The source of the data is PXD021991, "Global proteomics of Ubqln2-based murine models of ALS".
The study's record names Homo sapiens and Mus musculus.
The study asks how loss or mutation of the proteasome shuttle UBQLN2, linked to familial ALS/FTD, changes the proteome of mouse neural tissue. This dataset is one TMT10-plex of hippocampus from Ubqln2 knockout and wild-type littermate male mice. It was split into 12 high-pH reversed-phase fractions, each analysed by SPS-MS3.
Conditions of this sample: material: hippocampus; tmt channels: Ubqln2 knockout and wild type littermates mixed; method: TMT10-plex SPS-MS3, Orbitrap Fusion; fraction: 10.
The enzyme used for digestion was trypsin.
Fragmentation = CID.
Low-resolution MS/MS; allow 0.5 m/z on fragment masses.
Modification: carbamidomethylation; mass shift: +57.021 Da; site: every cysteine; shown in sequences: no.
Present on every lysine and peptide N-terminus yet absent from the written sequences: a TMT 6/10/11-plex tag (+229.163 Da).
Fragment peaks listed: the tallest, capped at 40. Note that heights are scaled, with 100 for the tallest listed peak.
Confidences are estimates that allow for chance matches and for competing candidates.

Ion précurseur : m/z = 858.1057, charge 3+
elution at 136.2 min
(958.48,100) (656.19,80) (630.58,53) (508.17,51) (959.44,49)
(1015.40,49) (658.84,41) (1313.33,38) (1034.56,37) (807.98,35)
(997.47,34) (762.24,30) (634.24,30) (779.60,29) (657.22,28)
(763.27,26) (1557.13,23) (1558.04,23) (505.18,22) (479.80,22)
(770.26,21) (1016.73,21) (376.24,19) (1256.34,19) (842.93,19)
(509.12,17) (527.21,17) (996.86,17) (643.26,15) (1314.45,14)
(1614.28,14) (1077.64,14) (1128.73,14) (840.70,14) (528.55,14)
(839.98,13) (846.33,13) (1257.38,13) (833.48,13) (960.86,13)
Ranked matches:
- SPLEPVCEDGPFGPVQEEK (near certain)
PTMs: only the fixed ones | Intensity explained: 71% | Backbone bonds with an ion: 11 of 18 | Protein match: TBC1 domain family member 1 (Tbc1d1, Q60949) | Protein positions: 782-800 | Neutral mass: 2571.295 Da | Order not shown by the fragments: P2-L3, P5-D9, P11-F12, P14-V15
Ion assignments: 376.24 is y1; 505.18 is y2; 634.24 is y3; 762.24 is y4; 958.48 is y6; 479.80 is y6++; 1015.40 is y7; 508.17 is y7++; 630.58 is y9++; 658.84 is y10++; 1128.73 is y18++; 527.21 is b3; 656.19 is b4; 1256.34 is b9; 1313.33 is b10; 779.60 is b12++; 807.98 is b13++; 1034.56 is b17++; 770.26 is b12-H2O++; 960.86 is b16-H2O++; 959.44 is y6 13C; 1257.38 is b9 13C; 1314.45 is b10 13C